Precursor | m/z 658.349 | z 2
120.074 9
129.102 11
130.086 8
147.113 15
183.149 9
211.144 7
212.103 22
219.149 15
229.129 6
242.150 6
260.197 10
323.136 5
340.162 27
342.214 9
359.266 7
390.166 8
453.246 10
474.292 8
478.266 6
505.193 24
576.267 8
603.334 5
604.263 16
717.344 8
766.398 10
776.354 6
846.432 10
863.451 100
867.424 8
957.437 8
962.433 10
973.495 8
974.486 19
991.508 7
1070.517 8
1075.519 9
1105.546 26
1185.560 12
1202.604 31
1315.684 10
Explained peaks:
mz,ion
129.10,y1-H2O
130.09,y1-NH3
147.11,y1
183.15,a2
211.14,b2
212.10,internal PN
260.20,y2
340.16,internal PNQ
359.27,y3
390.17,internal PYE
453.25,b4
474.29,y4
505.19,internal PYED
603.33,y5
604.26,internal PYEDV
717.34,internal PYEDVL
766.40,y6
846.43,y7-NH3
863.45,y7
957.44,b8
973.50,y8-H2O
974.49,y8-NH3
991.51,y8
1105.55,y9
1202.60,y10
1315.68,p
Proposed peptide: LPNQPYEDVLK - very high, 99%
Modified residues: none
Molecular formula: C60H94N14O19
Calculated mass: 1314.6820 Da
Share of listed intensity explained: 79%
Cleavages seen: 10 of 10
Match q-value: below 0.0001
Neutral mass: 1314.683 Da
Order taken from the database: none

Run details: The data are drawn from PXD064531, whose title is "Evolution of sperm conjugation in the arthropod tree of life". Experimental condition: organism: Cuerna striata; material: spermatostyles (pooled from several males); extract: SDS-PAGE gel slice, in-gel tryptic digest; fraction: gel slice 4. Digest: trypsin. Instrument for these spectra: Orbitrap Fusion Lumos.